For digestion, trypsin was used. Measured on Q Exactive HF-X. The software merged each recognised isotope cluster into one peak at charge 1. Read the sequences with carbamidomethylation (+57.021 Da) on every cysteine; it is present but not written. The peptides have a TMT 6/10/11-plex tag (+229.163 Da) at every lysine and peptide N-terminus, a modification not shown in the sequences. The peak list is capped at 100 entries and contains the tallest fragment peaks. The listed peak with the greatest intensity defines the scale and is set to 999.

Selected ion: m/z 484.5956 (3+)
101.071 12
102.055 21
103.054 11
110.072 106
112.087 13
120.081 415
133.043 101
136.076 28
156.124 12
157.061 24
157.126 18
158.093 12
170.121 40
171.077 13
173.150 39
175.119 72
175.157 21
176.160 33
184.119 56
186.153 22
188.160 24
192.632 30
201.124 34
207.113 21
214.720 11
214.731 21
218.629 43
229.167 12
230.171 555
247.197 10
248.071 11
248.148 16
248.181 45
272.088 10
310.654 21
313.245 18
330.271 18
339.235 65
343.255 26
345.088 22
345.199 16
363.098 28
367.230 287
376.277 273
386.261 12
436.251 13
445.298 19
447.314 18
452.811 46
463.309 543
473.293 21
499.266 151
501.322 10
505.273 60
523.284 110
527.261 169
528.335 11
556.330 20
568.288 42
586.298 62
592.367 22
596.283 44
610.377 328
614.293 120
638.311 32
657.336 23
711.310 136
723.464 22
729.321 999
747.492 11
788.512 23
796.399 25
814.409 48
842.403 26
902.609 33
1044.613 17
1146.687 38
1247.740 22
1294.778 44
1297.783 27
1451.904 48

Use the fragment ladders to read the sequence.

At charge 3+, a precursor m/z of 484.5956 gives a neutral mass of 1450.765 Da.

y ions in order from the C-terminus, measured from water plus a proton (19.018):
y1 376.277: +357.259 = K(+229.16)
y2 463.309: +87.032 = S
y3 610.377: +147.068 = F
y4 723.464: +113.087 = L/I
Taking the last y ion from MH+ leaves 728.31 = a gap, not read here

b series, reading in from the N-terminus, initial value a proton (1.007):
b1 367.230: +366.223 = H with the terminal +229.16
b2 527.261: +160.031 = C(+57.02)
b3 614.293: +87.032 = S
b4 729.321: +115.028 = D
b5 842.403: +113.082 = L/I
Remainder from the last b ion to MH+ minus water: 591.36 = a gap, not read here

The assignment is HCSDIFSK, and calculation gives its mass as 1450.764 Da. The steps do not tell L from I, so the letters chosen there are not shown by the ladders.

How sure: secure
Fragment ions: {"b4": 729.321, "cleaved tag": 230.171, "y2": 463.309, "immonium F": 120.081, "y3": 610.377, "b1": 367.230, "y1": 376.277, "b2": 527.261, "a2": 499.266, "b4-H2O": 711.310, "b3": 614.293, "immonium H": 110.072, "immonium C(cam)": 133.043, "a1": 339.235, "a3": 586.298, "b1²⁺": 184.119, "a5": 814.409, "b3-H2O": 596.283, "int CSD": 363.098, "b5": 842.403, "y4": 723.464, "y3-H2O": 592.367, "int CSD-H2O": 345.088, "y2-H2O": 445.298, "int CS": 248.071}